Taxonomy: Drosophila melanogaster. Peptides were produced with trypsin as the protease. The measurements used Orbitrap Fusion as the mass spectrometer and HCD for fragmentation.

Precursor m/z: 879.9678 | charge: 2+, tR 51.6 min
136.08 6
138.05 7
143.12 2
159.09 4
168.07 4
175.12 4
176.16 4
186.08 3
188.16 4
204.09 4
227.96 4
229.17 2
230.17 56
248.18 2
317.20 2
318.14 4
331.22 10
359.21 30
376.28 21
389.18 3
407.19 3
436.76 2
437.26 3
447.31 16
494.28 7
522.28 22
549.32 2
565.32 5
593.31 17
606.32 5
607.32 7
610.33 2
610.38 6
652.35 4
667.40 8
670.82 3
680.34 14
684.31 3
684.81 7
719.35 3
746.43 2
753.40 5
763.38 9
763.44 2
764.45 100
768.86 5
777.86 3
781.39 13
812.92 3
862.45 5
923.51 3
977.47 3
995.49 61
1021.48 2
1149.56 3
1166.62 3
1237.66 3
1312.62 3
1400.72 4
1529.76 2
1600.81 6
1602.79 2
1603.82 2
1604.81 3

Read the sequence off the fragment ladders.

Neutral mass 1757.921 Da (precursor m/z 879.9678, 2+).

y-ion series, C-terminus onward, starting at 19.018 (water plus a proton):
y1 376.28: +357.26 = K(+229.16)
y2 447.31: +71.03 = A
y3 610.38: +163.07 = Y
y4 667.40: +57.02 = G
y5 764.45: +97.05 = P
y? 1166.62: +402.17 = a gap, left open
y? 1237.66: +71.04 = A
y? 1400.72: +163.06 = Y
From the final y ion to the whole peptide (MH+): 358.21 = E with the terminal +229.16

b ladder, read from the N-terminal end, beginning with a proton (1.007):
b1 359.21: +358.20 = E with the terminal +229.16
b2 522.28: +163.07 = Y
b3 593.31: +71.03 = A
b4 680.34: +87.03 = S
b5 781.39: +101.05 = T
b7 995.49: +214.10 = possibly D + V
b9 1149.56: +154.07 = possibly G + P
b10 1312.62: +163.06 = Y
Gap from the last b ion to MH+ - H2O: 428.30 = possibly A + K(+229.16)

That gives [TMT6plex]-EYAST(214.10 Da)PGYAK[TMT6plex]; these steps do not settle the rest.

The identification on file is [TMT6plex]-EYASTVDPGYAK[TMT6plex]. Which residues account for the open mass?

VD accounts for the 214.10 gap (calc. 214.095).
Its calculated mass is 1757.924 Da, and the precursor gives 1757.921.

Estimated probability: 0.99
Fragment ions:
y1 +K[TMT6plex]	376.28
y2 +A	447.31
y3 +Y	610.38
y4 +G	667.40
y5 +P	764.45
y9	1166.62
y10 +A	1237.66
y11 +Y	1400.72
b1 +[TMT6plex]-E	359.21
b2 +Y	522.28
b3 +A	593.31
b4 +S	680.34
b5 +T	781.39
b7 +VD	995.49
b9 +PG	1149.56
b10 +Y	1312.62
y10-H2O²⁺	610.33
b5-H2O	763.38
b6-H2O	862.45
b7-H2O	977.47
a1	331.22
a2	494.28
a3	565.32
a4	652.35
a5	753.40
internal PGY	318.14
internal PGYA	389.18
imm Y	136.08
tag ion	230.17